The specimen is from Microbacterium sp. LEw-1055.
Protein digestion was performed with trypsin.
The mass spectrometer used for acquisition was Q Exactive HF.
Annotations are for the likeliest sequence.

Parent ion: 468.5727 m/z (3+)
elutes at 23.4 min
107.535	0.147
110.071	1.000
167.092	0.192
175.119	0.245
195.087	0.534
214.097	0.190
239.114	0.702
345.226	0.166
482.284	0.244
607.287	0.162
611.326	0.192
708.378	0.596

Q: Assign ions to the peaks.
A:
110.071 → imm(H)
167.092 → internal HG-CO
175.119 → y1
195.087 → internal HG
239.114 → b2
345.226 → y3
482.284 → y4
607.287 → b6-H2O
611.326 → y5
708.378 → y6

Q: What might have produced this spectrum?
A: THLDTGAPEHGLR - very strong, 99%

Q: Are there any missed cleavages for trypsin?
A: No missed sites.

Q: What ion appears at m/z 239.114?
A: The peak at m/z 239.114 comes from b2, that is, the first 2 residues (TH), charge 1+.

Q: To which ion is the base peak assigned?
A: The identity of the m/z 110.071 peak is imm(H): the immonium ion of histidine.